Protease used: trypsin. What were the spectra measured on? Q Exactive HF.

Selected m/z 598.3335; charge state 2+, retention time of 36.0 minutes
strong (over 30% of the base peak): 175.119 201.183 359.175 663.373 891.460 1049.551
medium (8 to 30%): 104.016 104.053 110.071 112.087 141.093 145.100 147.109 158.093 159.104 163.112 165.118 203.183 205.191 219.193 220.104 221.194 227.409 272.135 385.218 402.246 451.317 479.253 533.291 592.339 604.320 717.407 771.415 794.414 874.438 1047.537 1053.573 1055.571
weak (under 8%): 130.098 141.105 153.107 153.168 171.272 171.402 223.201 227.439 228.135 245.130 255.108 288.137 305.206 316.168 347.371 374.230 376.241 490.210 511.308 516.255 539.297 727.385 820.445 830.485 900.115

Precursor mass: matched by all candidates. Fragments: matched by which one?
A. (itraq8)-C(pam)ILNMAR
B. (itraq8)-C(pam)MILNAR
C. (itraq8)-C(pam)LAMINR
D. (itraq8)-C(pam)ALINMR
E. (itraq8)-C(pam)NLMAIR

C. b and y ions matched in the spectrum: 5 for A, 3 for B, 9 for C, 5 for D and 3 for E.

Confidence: fairly confident, 90%
Ions assigned: 104.053 [imm. M]; 112.087 [imm. R-NH3]; 158.093 [y1-NH3]; 175.119 [y1]; 272.135 [y2-NH3]; 316.168 [int. LAM]; 359.175 [int. MIN]; 385.218 [y3-NH3]; 402.246 [y3]; 479.253 [b1]; 516.255 [y4-NH3]; 533.291 [y4]; 592.339 [b2]; 604.320 [y5]; 663.373 [b3]; 717.407 [y6]; 794.414 [b4]